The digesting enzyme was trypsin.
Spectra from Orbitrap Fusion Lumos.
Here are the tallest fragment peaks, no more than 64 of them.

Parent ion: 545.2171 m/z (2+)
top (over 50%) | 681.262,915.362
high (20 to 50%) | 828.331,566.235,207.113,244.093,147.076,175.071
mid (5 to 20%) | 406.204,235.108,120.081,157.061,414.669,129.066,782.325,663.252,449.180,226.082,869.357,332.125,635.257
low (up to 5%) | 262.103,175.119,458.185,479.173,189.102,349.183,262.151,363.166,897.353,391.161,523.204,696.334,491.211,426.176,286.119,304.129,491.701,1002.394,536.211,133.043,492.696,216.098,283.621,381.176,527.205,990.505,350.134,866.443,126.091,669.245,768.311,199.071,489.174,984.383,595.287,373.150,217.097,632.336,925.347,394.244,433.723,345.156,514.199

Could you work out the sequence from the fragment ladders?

Taking the precursor at m/z 545.2171 with its charge of 2+, we get a neutral mass of 1088.420 Da.

Starting from water plus a proton (19.018), the y series reads from the C-terminus:
y1 175.119: +156.101 = R
y2 262.151: +87.032 = S
y3 349.183: +87.032 = S
y4 406.204: +57.021 = G
y5 566.235: +160.031 = C(+57.02)
y6 681.262: +115.027 = perhaps D
y7 828.331: +147.069 = F
y8 915.362: +87.031 = S
y9 1002.394: +87.032 = S
Gap between the last y ion and the whole peptide (MH+): 87.03 = S

b series | from N-terminus | start H+ (1.007):
b2 175.071: +174.064 = perhaps S + S
b3 262.103: +87.032 = S

So far the sequence reads SSSF{115.027}C(cam)GSSR, with masses in place of the unread parts.

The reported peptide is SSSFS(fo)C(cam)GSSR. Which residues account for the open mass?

115.027 Da is S(fo), whose residues add up to 115.027.
Peptide mass: 1088.419 Da (calculated).

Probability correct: 90%
Annotation: 175.119: y1, 262.151: y2, 349.183: y3, 406.204: y4, 566.235: y5, 283.621: y5²⁺, 681.262: y6, 828.331: y7, 414.669: y7²⁺, 915.362: y8, 458.185: y8²⁺, 1002.394: y9, 175.071: b2, 262.103: b3, 663.252: y6-H2O, 332.125: y6-H2O²⁺, 897.353: y8-H2O, 449.180: y8-H2O²⁺, 984.383: y9-H2O, 492.696: y9-H2O²⁺, 157.061: b2-H2O, 244.093: b3-H2O, 391.161: b4-H2O, 147.076: a2, 536.211: p-H2O²⁺, 207.113: SF-CO internal, 217.097: SF-H2O internal, 235.108: SF internal, 350.134: SFS(fo) internal, 120.081: F immonium, 133.043: C(cam) immonium